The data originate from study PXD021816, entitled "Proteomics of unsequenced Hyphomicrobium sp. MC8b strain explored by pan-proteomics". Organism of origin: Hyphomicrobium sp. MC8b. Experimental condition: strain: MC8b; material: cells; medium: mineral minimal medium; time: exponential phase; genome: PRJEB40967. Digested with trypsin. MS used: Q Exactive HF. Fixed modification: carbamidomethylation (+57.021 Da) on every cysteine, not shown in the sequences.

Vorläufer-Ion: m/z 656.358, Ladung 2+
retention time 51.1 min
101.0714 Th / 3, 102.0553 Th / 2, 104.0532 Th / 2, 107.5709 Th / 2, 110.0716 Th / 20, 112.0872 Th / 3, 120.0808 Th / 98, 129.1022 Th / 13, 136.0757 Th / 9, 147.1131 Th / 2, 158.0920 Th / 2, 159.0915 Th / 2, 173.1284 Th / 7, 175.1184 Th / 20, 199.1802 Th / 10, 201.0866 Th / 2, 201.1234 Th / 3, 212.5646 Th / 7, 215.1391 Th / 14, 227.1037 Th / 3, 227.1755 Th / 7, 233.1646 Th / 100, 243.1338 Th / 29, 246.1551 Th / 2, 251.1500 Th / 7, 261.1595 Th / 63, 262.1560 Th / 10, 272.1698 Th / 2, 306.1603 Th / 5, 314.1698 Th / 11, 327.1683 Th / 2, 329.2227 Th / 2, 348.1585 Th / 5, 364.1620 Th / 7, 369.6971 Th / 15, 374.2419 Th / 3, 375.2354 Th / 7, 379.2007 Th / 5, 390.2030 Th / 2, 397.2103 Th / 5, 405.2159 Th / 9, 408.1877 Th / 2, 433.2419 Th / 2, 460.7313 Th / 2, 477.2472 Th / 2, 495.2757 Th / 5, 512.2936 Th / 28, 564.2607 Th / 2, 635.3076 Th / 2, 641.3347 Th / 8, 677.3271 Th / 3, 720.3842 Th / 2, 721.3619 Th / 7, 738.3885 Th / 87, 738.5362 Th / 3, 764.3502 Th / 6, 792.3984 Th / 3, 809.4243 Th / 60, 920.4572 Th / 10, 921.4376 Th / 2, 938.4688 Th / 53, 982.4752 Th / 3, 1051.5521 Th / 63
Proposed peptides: {"FLLEAPEHLSR": "99%"}
Molecular formula: C60H94N16O17; Calculated mass: 1310.6983 Da; Matched intensity: 88%; Backbone bonds with an ion: 8 of 10; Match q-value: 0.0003; Neutral mass: 1310.701 Da
Interpreted peaks:
mz,ion
175.1184,y1
375.2354,y3
512.2936,y4
641.3347,y5
738.3885,y6
369.6971,y6++
809.4243,y7
405.2159,y7++
938.4688,y8
1051.5521,y9
261.1595,b2
374.2419,b3
158.0920,y1-NH3
720.3842,y6-H2O
721.3619,y6-NH3
792.3984,y7-NH3
920.4572,y8-H2O
921.4376,y8-NH3
460.7313,y8-H2O++
233.1646,a2
173.1284,internal-LS-CO
199.1802,internal-LL-CO
201.0866,internal-EA
201.1234,internal-LS
215.1391,internal-LE-CO
227.1037,internal-PE
227.1755,internal-LL
243.1338,internal-LE
251.1500,internal-HL
314.1698,internal-LEA
364.1620,internal-PEH
477.2472,internal-PEHL
102.0553,E immonium
110.0716,H immonium
112.0872,R-NH3 immonium
120.0808,F immonium